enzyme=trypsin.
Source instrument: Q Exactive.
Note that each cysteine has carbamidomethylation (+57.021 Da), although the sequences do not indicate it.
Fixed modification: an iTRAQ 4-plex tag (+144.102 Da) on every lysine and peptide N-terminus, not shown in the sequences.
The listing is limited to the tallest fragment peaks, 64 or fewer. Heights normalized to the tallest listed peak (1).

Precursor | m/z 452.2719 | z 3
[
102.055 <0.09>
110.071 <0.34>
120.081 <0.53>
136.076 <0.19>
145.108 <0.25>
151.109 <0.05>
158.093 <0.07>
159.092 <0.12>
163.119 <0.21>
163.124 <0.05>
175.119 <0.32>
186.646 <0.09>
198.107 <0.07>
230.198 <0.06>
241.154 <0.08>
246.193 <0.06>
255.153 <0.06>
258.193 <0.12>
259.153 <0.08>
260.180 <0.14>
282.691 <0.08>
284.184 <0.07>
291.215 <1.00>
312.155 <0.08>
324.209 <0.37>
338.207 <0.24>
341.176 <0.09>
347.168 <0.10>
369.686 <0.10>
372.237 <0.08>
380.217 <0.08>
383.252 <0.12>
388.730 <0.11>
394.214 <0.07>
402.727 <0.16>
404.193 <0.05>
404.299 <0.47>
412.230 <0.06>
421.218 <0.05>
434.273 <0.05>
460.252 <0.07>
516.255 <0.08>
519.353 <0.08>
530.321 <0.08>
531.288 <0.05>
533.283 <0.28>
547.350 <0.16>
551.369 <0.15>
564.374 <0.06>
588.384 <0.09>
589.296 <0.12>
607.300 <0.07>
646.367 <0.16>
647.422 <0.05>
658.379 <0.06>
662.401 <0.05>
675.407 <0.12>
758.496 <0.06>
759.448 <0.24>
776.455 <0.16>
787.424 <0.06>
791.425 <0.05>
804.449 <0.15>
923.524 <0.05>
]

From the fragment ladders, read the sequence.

At charge 3+, a precursor m/z of 452.2719 gives a neutral mass of 1353.794 Da.

Stepping through the y ions from the C-terminus, beginning from water plus a proton (19.018):
y1 291.215: +272.197 = K(+144.10)
y2 404.299: +113.084 = L/I
y3 551.369: +147.070 = F
MH+ exceeds the last y ion by 803.43, corresponding to a gap (residues unknown)

The b series is read from the N-terminus and starts from a proton (1.007):
b ion 547.350: +546.343 = a gap (residues unknown)
b ion 675.407: +128.057 = Q
b ion 804.449: +129.042 = E
MH+ less water exceeds the last b ion by 532.34, corresponding to a gap (residues unknown)

Together the steps give [gap 546.343]QEFLK, with each open stretch written as its mass. Leu and Ile weigh the same, so both are written L.

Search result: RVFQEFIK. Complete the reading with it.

546.343 = [iTRAQ4plex]-RVF (calculated 546.340)
Its calculated mass is 1353.801 Da, and the precursor gives 1353.794.

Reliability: near certain, 99%
Fragment annotation:
102.055: imm(E)
120.081: imm(F)
145.108: tag ion
151.109: b1++
291.215: y1
338.207: b4++
383.252: b2-NH3
394.214: b5-NH3++
402.727: b5++
404.299: y2
519.353: a3
530.321: b3-NH3
547.350: b3
551.369: y3
658.379: b4-NH3
662.401: y4-H2O
675.407: b4
776.455: a5
787.424: b5-NH3
804.449: b5